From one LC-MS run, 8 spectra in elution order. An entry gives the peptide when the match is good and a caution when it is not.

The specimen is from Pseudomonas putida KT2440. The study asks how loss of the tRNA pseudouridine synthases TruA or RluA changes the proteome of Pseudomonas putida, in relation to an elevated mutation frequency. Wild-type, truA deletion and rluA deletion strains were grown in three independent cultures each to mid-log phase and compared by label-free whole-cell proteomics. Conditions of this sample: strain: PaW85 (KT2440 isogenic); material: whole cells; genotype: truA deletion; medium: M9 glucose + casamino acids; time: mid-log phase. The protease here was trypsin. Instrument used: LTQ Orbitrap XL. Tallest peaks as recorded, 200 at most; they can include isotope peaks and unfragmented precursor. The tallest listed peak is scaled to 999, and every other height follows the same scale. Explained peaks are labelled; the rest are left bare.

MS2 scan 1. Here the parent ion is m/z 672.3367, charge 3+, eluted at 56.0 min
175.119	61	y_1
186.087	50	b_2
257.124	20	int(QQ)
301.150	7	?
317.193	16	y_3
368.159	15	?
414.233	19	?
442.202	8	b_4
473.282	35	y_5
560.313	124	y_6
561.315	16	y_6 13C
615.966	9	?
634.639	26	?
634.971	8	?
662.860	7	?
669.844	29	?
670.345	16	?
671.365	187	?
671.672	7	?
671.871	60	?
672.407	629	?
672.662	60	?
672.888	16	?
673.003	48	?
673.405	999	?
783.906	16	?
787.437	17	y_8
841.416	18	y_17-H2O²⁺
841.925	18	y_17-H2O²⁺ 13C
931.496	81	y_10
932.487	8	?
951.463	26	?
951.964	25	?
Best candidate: GQQQQQGQAQGSNLSGVAAR at M+2
Match confidence: 90%
Modified residues: none
Theoretical neutral mass: 2011.9784 Da
Share of listed intensity explained: 17%
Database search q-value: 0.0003
Protein match: Flagellar hook-length control protein FliK (fliK, Q88EU2)

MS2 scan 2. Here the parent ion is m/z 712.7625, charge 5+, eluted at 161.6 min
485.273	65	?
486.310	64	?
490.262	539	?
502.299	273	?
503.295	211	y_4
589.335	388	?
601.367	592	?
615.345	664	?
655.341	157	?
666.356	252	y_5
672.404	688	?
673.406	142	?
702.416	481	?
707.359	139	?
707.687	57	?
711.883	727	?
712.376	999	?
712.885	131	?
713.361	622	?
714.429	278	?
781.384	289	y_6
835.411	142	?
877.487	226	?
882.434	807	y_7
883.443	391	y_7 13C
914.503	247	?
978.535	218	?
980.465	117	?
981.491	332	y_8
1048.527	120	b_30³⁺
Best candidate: NVADDTVKGEFEVPRPQPLTGGAAQVTDYSLQR at M+1
Match confidence: 55%

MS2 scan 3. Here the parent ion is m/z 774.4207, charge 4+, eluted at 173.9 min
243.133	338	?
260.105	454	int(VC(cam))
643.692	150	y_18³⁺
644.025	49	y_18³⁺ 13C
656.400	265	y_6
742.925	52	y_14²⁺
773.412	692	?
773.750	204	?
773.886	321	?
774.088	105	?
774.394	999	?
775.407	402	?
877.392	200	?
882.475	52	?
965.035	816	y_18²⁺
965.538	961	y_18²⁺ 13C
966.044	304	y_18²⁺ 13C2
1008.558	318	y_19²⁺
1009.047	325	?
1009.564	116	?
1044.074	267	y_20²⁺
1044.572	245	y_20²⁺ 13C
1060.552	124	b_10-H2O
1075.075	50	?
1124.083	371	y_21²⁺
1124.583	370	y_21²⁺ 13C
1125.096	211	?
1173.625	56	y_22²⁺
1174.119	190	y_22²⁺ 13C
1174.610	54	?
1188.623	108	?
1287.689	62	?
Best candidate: LGITYSIVC(cam)ASPAYIAQHGVAHKPADLLK at M+1
Match confidence: 90%
Modified residues: carbamidomethylation on C9
Theoretical neutral mass: 3092.6481 Da
Share of listed intensity explained: 54%
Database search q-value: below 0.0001
Protein match: LysR family transcriptional regulator (PP_1262, Q88NF0)

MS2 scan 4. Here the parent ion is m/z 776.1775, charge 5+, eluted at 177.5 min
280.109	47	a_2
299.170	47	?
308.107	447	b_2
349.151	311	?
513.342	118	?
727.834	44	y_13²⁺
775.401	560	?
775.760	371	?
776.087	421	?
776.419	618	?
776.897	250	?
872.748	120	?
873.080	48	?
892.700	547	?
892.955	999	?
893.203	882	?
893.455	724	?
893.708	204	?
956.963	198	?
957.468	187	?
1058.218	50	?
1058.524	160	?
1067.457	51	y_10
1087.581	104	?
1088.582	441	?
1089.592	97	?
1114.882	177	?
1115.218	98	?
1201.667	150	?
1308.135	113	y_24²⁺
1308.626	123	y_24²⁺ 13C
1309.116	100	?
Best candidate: FC(cam)PEGLTVEVKPGTNILELAHDHHIEMESAC(cam)GGVK at M+2
Match confidence: 55%

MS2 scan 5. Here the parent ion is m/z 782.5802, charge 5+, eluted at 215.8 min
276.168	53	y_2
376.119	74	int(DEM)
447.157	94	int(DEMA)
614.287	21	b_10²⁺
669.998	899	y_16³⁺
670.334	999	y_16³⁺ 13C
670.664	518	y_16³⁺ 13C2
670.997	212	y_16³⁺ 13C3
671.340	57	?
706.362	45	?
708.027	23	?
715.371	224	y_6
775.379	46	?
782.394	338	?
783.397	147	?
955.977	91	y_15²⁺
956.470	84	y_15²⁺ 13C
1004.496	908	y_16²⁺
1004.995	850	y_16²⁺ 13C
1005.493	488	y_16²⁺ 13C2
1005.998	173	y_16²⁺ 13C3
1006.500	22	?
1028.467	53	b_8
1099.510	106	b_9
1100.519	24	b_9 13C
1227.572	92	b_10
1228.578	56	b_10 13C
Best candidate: ILFHGWNC(cam)AQLDEMALPPC(cam)HLLYQFHPNVETR at M+2
Match confidence: 60%

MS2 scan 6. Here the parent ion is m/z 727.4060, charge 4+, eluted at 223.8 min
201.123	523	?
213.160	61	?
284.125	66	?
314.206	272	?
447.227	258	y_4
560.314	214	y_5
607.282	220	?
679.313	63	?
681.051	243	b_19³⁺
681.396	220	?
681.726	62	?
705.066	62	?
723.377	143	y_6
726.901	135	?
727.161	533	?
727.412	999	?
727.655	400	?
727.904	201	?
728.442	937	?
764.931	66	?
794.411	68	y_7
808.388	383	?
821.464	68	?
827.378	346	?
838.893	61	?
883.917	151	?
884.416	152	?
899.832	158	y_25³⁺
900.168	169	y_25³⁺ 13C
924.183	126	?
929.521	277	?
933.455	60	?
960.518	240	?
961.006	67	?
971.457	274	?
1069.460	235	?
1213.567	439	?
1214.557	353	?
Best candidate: HAVSLRPAVIDDRDLVVIAAAYLGNTR at M+1
Match confidence: 60%

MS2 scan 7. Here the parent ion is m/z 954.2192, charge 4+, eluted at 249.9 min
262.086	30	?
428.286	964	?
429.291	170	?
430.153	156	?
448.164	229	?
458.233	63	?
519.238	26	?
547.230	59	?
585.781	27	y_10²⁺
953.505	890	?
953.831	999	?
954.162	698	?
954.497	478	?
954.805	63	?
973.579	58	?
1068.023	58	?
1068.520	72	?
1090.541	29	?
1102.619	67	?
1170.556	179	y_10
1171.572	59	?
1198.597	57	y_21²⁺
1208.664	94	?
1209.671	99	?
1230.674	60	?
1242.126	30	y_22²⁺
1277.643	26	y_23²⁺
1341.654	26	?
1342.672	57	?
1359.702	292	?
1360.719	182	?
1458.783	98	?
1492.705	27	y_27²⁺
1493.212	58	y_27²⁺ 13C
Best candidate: VVIEEFLDGEEASFIVMVDGHN(deam)VLPMATSQDHKR
Match confidence: 30%
Alternatives: VVIEEFLDGEEASFIVMVDGHNVLPMATSQDHKR at M+1 10%
The 1 Da shift has two readings: isotope or deamidation.

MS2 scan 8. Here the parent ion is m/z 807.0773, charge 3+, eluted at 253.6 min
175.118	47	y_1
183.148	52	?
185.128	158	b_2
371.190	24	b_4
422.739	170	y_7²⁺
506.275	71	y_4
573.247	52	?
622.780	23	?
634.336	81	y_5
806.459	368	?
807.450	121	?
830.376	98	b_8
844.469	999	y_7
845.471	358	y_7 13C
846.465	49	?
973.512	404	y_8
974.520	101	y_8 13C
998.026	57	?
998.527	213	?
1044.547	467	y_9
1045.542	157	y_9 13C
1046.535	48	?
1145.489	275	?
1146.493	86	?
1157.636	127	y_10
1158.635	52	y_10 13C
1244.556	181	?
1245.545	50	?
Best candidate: IAADLDAC(cam)W(ox)EVLAEPIQTVMR at M+2
Match confidence: 80%